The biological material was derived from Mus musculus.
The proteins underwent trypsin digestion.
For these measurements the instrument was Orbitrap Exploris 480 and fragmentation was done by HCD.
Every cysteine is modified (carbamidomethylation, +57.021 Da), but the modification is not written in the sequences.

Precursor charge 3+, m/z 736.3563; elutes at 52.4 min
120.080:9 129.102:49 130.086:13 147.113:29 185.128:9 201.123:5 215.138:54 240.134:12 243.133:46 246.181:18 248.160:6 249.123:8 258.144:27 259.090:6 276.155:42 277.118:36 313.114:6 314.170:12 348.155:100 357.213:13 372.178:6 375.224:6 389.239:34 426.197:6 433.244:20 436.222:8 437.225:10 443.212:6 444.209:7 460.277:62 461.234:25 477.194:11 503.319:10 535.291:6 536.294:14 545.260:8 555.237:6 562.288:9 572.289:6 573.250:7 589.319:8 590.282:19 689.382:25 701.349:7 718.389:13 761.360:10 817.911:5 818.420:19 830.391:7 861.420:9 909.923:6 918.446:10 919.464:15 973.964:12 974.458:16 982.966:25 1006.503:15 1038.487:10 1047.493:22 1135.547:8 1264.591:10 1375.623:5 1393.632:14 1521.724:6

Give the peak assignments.
y1 +K 147.113, y2 +V 246.181, y3 +E 375.224, y4 +K 503.319, y6 +GE 689.382, y7 +E 818.420, y8 +T 919.464, y9 +S 1006.503, y10 +E 1135.547, y11 +E 1264.591, y12 +E 1393.632, y13 +K 1521.724, y13++ 761.360, y14++ +L 817.911, y15++ +S 861.420, y16++ +N 918.446, y17++ +E 982.966, y18++ +E 1047.493, b2 +IE 243.133, b3 +E 372.178, b5 +NS 573.250, y1-H2O 129.102, y1-NH3 130.086, y3-H2O 357.213, y12-H2O 1375.623, y16-NH3++ 909.923, y17-H2O++ 973.964, y17-NH3++ 974.458, y18-H2O++ 1038.487, b5-H2O 555.237, a2 215.138, int(SL) 201.123, int(KE-H2O) 240.134, int(KE) 258.144, int(EE) 259.090, int(ENSL) 444.209

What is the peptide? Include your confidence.
IEENSLKEEESTEGEKEVK
Match probability: 99%
Alternative assignments: none in contention